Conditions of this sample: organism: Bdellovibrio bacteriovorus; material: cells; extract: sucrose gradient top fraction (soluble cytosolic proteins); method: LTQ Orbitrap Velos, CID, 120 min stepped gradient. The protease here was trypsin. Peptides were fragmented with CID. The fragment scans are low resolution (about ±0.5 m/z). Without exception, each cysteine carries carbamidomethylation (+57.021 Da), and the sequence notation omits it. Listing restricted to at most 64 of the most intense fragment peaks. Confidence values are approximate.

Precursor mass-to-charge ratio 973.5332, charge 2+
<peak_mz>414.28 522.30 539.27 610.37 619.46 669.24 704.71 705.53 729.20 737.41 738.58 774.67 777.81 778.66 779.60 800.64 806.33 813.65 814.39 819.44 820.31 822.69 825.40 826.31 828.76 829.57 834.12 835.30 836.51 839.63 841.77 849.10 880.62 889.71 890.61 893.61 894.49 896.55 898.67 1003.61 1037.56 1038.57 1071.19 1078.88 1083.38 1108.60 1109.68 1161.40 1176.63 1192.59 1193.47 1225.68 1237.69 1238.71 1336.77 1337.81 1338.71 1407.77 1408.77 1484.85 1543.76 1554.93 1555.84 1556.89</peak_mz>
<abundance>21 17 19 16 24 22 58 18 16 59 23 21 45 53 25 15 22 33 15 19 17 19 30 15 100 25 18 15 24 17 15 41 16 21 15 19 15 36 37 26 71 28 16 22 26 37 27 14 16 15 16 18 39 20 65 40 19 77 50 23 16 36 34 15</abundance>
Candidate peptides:
- FRVPPEVVIAEVAFTSAN (highly likely)
Molecular formula: C90H140N22O26
Calculated monoisotopic mass: 1945.0309 Da
Matched intensity: 37%
Backbone bonds with an ion: 8 of 17
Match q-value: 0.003
Protein: Phosphoesterase (Bd3503, Q6MHN7)
Organism: Bdellovibrio bacteriovorus
Observed mass: 1945.052 Da
Fragment matches: [(539.27, "y5"), (1543.76, "y15"), (825.40, "b7"), (1037.56, "b9"), (1108.60, "b10"), (1237.69, "b11"), (619.46, "b11++"), (1336.77, "b12"), (1407.77, "b13"), (1554.93, "b14"), (896.55, "a8"), (826.31, "b7 iso1"), (1038.57, "b9 iso1"), (1109.68, "b10 iso1"), (1238.71, "b11 iso1"), (1337.81, "b12 iso1"), (1408.77, "b13 iso1"), (1555.84, "b14 iso1")]